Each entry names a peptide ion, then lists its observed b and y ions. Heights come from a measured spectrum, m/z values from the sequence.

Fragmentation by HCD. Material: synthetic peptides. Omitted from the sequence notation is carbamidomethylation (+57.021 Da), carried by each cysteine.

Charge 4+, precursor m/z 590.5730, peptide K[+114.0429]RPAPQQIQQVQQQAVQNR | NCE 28
175.119|5 (y1+);
258.648|3 (y4++);
289.162|11 (y2+);
332.698|9 (b5++);
345.202|3 (b8+++);
358.196|3 (y6++);
387.888|8 (b9+++);
396.727|21 (b6++);
399.246|8 (b2+);
417.220|41 (y3+);
422.225|5 (y7++);
430.574|7 (b10+++);
460.757|55 (b7++);
463.597|8 (b11+++);
486.254|6 (y8++);
506.283|4 (b12+++);
516.289|65 (y4+);
517.299|53 (b8++);
548.969|7 (b13+++);
567.336|25 (b4+);
581.328|59 (b9++);
587.326|94 (y5+);
645.357|100 (b10++);
663.847|6 (y11++);
694.891|80 (b11++);
715.385|61 (y6+);
758.921|32 (b12++);
792.448|27 (b6+);
822.950|17 (b13++);
843.443|58 (y7+);
886.979|5 (b14++);
920.506|15 (b7+);
922.498|6 (b15++);
971.502|27 (y8+);
1033.590|15 (b8+);
1070.570|5 (y9+);
1161.649|6 (b9+)

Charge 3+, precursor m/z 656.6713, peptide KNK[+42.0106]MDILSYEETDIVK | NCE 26
147.113|11 (y1+);
246.181|8 (y2+);
330.163|7 (b5++);
359.265|4 (y3+);
386.705|6 (b6++);
413.251|3 (b3+);
443.247|4 (b7++);
474.292|7 (y4+);
486.763|13 (b8++);
498.748|15 (y8++);
542.264|6 (y9++);
544.291|5 (b4+);
575.340|17 (y5+);
598.806|3 (y10++);
632.816|2 (b10++);
659.318|45 (b5+);
704.383|44 (y6+);
772.402|100 (b6+);
805.374|4 (b13++);
833.425|74 (y7+);
885.486|36 (b7+);
972.518|24 (b8+);
996.488|44 (y8+);
1083.520|83 (y9+);
1135.582|6 (b9+);
1196.604|8 (y10+);
1264.624|1 (b10+)

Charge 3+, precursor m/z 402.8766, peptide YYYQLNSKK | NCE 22
147.113|4 (y1+);
238.645|1 (y4++);
295.187|2 (y5++);
327.134|16 (b2+);
359.216|5 (y6++);
362.240|6 (y3+);
440.748|100 (y7++);
476.283|12 (y4+);
490.197|2 (b3+);
522.280|69 (y8++);
589.367|20 (y5+);
618.256|4 (b4+);
717.425|12 (y6+);
880.489|3 (y7+)

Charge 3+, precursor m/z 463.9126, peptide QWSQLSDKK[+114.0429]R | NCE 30
175.119|9 (y1+);
273.180|7 (y3++);
330.693|4 (y4++);
374.209|20 (y5++);
402.177|2 (b3+);
417.257|10 (y2+);
430.751|27 (y6++);
494.780|6 (y7++);
538.296|100 (y8++);
631.336|9 (y9++);
660.379|13 (y4+);
747.411|29 (y5+);
860.495|13 (y6+);
988.553|1 (y7+)